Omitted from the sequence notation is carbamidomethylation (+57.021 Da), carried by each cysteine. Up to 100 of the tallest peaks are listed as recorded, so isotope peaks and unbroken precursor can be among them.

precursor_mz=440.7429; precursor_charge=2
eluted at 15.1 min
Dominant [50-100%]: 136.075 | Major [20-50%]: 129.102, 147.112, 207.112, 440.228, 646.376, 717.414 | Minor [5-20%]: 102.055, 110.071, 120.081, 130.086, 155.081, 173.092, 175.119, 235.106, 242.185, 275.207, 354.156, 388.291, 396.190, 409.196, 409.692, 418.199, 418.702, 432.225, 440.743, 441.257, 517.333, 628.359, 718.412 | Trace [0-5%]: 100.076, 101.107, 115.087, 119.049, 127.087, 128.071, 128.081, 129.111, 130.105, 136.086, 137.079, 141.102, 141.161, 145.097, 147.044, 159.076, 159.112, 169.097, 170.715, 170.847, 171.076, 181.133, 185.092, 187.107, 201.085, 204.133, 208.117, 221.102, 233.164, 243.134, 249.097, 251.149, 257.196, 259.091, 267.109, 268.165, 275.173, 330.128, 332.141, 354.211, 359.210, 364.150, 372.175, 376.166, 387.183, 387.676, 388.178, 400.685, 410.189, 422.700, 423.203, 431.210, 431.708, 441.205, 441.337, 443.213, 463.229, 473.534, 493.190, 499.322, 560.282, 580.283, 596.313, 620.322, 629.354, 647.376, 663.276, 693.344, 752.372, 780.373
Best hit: YAEELKK
Assignment confidence: very strong, 99%
Other candidates: n/a
Molecular formula: C40H65N9O13
Calculated mass: 879.4702 Da
Precursor error: +1.2 ppm
Share of listed intensity explained: 59%
Cleavages seen: 6 of 6
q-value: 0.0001
Protein: Fructose-bisphosphate aldolase (AXG93_4324s1250, A0A176VZW8)
Precursor neutral mass: 879.471 Da
Assignments:
101.107,K immonium
102.055,E immonium
129.102,y1-H2O
130.086,y1-NH3
130.105,y1-H2O M+1
136.075,Y immonium
137.079,Y immonium M+1
147.112,y1
173.092,int(AE-CO)
201.085,int(AE)
207.112,a2
208.117,a2 M+1
235.106,b2
242.185,int(LK)
243.134,int(EL)
257.196,y2-H2O
259.091,int(EE)
275.207,y2
330.128,int(AEE)
359.210,y6 2+
364.150,b3
372.175,int(EEL)
388.291,y3
432.225,precursor-NH3 2+
440.743,precursor 2+
443.213,int(AEEL)
493.190,b4
499.322,y4-H2O
517.333,y4
629.354,y5-NH3
646.376,y5
647.376,y5 M+1
717.414,y6
718.412,y6 M+1

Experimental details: The biological material was derived from Marchantia polymorpha. Recorded for this sample: run type: fraction series; material: thallus with rhizoids; pooled conditions: Tak-1, Tak-2, Mpfer-1, Mpmri-1; extract: strong cation exchange fractionation; fraction: SCX fraction 8. Digestion enzyme: trypsin. Data were collected with HCD fragmentation on Q Exactive Plus.